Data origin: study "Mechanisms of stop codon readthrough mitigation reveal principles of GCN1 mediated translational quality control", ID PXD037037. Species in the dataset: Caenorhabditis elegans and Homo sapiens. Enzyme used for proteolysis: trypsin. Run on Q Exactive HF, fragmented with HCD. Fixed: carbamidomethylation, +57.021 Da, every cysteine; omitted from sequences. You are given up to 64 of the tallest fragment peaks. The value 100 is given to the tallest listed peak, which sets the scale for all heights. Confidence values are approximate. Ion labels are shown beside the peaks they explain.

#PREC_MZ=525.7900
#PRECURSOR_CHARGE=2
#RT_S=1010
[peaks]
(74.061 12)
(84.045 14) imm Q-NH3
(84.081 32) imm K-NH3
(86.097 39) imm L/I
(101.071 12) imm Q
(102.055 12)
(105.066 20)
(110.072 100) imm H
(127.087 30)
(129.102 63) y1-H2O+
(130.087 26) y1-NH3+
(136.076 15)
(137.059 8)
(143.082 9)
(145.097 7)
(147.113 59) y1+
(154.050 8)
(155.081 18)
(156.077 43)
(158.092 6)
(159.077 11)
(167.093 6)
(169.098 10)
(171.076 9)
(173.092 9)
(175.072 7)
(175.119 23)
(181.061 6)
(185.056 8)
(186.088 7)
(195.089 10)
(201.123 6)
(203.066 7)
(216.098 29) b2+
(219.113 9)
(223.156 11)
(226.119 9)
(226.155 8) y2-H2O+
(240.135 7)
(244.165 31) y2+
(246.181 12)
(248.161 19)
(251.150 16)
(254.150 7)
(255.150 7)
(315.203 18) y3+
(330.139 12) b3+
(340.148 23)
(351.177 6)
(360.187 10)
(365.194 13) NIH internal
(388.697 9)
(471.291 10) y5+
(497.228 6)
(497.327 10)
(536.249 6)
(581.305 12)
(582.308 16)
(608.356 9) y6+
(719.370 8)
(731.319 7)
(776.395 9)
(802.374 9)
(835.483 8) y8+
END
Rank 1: SQNIHGVAPK
Reliability: high, 99%
Other candidates: none
Modified residues: none; Precursor error: +3.5 ppm; Explained intensity: 48%; Bonds covered: 7 of 9; Measured neutral mass: 1049.565 Da; Residues the ladder does not order: S1-Q2, G6-V7